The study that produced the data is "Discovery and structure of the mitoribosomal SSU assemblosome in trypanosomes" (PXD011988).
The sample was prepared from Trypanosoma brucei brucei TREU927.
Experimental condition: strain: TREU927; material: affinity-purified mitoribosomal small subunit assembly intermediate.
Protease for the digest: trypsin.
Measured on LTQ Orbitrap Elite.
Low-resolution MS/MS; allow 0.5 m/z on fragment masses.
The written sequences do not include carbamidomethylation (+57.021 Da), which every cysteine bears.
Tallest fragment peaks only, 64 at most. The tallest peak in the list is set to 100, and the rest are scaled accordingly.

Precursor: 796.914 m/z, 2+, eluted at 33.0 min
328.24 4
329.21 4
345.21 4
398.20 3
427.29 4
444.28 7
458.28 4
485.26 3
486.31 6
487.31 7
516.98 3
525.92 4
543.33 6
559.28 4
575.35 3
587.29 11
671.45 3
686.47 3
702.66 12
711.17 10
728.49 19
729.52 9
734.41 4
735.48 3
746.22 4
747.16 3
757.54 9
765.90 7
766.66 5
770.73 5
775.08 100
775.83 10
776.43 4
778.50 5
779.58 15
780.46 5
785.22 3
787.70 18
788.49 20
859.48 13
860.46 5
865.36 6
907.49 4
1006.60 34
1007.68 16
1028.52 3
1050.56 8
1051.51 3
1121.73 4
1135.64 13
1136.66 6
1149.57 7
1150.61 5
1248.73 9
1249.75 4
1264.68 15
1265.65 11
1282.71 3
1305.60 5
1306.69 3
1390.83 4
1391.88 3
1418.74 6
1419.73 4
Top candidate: TAREEFMGQVVGIR
Certainty: 0.99
Mods: none; Theoretical neutral mass: 1591.8141 Da; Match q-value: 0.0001; Species: Trypanosoma brucei; Precursor neutral mass: 1591.813 Da
Fragment ions:
328.24: y(3)-NH3
329.21: b(3)
345.21: y(3)
427.29: y(4)-NH3
444.28: y(4)
458.28: b(4)
543.33: y(5)
559.28: a(5)
587.29: b(5)
671.45: y(6)
711.17: y(12)^2+
728.49: y(7)
729.52: y(7) 13C
734.41: b(6)
859.48: y(8)
860.46: y(8) 13C
865.36: b(7)
1006.60: y(9)
1007.68: y(9) 13C
1050.56: b(9)
1051.51: b(9) 13C
1135.64: y(10)
1136.66: y(10) 13C
1149.57: b(10)
1150.61: b(10) 13C
1248.73: b(11)
1249.75: b(11) 13C
1264.68: y(11)
1265.65: y(11) 13C
1305.60: b(12)
1306.69: b(12) 13C
1390.83: a(13)
1418.74: b(13)
1419.73: b(13) 13C